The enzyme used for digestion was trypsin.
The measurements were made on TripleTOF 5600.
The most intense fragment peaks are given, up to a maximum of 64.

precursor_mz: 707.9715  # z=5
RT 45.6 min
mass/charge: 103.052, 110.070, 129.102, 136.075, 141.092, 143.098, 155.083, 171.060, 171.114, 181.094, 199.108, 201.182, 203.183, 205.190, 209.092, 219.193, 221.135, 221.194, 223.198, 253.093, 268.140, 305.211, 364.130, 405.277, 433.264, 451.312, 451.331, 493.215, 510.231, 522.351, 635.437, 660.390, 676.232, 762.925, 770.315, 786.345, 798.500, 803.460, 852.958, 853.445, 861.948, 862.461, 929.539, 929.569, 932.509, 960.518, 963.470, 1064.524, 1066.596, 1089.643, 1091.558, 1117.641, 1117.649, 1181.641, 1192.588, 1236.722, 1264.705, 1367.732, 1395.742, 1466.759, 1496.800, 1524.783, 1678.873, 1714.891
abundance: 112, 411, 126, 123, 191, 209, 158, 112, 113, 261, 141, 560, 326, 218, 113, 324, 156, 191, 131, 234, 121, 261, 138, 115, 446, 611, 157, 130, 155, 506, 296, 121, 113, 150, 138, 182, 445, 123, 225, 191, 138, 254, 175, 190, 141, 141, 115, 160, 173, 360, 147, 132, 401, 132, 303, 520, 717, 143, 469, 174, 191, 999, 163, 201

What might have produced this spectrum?
[+304.2054]-QVQRPGFFMEPTVFTGVEDHMYLAK[+304.2054] (99%)

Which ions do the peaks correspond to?
110.070: immonium H; 136.075: immonium Y; 155.083: PG internal; 171.114: PT-CO internal; 181.094: PT-H2O internal; 199.108: PT internal; 253.093: DH internal; 305.211: cleaved tag; 405.277: a1; 433.264: b1; 451.312: y1; 522.351: y2; 635.437: y3; 660.390: b3; 798.500: y4; 853.445: b12-NH3++; 861.948: b12++; 929.539: y5; 1066.596: y6; 1089.643: a7; 1117.641: b7; 1181.641: y7; 1264.705: b8; 1395.742: b9; 1466.759: y10; 1496.800: a10; 1524.783: b10; 1714.891: y12

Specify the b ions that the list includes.
b1, b3, b7, b8, b9, b10 and b12.

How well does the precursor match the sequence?
Computed m/z 707.9723, giving -1.2 ppm error.